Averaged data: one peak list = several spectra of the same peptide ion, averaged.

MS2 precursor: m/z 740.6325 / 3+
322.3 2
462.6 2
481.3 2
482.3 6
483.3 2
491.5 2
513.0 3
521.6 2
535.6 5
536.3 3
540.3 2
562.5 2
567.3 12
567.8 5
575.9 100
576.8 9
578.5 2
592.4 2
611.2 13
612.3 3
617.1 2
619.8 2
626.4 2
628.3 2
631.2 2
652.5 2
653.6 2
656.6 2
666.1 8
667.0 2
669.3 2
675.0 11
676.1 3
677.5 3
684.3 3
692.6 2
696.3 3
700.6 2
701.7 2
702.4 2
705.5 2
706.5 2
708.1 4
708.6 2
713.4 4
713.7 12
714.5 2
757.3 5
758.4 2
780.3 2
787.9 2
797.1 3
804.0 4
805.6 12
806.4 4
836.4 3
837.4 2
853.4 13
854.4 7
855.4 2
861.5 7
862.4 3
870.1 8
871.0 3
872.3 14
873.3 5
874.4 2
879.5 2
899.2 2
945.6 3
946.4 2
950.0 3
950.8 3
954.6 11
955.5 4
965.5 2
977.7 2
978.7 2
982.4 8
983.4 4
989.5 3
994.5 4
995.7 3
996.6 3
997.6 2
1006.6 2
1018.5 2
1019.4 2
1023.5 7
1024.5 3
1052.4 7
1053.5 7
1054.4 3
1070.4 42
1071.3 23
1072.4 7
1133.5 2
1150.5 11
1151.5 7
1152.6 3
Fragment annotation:
575.9: y9++
1070.4: b8
1071.3: b8 isotope
872.3: b6
853.4: y6
611.2: y4
805.6: b13++
954.6: y15-H2O++
675.0: y11++
1150.5: y9
982.4: y7
1151.5: y9 isotope
854.4: y6 isotope
482.3: y3
873.3: b6 isotope
757.3: b5
983.4: y7 isotope
612.3: y4 isotope
483.3: y3 isotope
628.3: b4
758.4: b5 isotope
Peptide: M(ox)FWM(ox)EDPTPAENQEC(cam)FR (prob. 99%)
PTMs: oxidation on M1, oxidation on M4 and carbamidomethylation on C15
Formula: C95H134N24O32S3
Calculated mass: 2218.8758 Da
Matched intensity: 54%
Species: Escherichia coli
Stretches of unproven order: M1-M4, P7-T8, P9-A10, N12-Q13, C15-R17

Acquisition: The material is from Escherichia coli. The fragments were produced by CID. The fragment scans are low resolution (about ±0.5 m/z).